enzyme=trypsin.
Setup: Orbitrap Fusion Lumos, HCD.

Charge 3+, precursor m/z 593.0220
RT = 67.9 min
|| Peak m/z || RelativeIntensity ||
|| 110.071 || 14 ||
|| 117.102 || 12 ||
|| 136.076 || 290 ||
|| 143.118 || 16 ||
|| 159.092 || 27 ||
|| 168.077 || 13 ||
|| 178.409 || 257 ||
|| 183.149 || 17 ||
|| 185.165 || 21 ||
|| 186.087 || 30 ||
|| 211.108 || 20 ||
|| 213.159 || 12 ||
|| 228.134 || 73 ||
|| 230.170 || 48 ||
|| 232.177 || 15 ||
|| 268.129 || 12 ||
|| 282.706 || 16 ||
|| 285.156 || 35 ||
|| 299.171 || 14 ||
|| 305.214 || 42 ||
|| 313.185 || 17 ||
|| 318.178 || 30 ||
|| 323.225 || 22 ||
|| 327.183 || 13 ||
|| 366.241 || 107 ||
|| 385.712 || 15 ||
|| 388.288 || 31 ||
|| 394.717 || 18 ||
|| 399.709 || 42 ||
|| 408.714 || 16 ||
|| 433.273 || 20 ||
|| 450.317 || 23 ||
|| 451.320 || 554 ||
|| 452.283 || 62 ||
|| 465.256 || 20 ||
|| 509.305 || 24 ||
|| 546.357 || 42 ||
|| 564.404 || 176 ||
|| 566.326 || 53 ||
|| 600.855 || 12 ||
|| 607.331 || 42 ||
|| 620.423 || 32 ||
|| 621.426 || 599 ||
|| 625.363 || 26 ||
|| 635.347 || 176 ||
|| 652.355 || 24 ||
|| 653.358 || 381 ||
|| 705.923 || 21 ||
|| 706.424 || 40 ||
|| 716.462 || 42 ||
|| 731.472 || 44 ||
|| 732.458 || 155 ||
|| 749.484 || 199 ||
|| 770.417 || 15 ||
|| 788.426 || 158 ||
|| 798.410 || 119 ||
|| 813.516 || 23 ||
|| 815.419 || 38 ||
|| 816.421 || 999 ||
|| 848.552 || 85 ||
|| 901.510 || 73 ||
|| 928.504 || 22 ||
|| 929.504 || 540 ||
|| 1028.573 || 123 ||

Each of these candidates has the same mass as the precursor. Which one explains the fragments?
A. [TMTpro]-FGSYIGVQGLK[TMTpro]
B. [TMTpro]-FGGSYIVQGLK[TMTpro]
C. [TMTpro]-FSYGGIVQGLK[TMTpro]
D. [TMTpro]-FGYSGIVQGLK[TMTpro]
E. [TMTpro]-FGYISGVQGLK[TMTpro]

Answer: B
How many b and y ions match? 10 for A, 13 for B, 10 for C, 11 for D and 10 for E.

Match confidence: confident
Assigned peaks: 136.076: imm. Y, 185.165: int(IV-CO), 186.087: int(QG), 213.159: int(IV), 228.134: int(VQ), 282.706: y2++, 285.156: int(VQG), 299.171: int(QGL), 305.214: tag ion, 451.320: y1, 452.283: b1, 509.305: b2, 564.404: y2, 566.326: b3, 621.426: y3, 625.363: a4, 635.347: b4-H2O, 653.358: b4, 731.472: y4-H2O, 732.458: y4-NH3, 749.484: y4, 788.426: a5, 798.410: b5-H2O, 816.421: b5, 848.552: y5, 901.510: a6, 929.504: b6, 1028.573: b7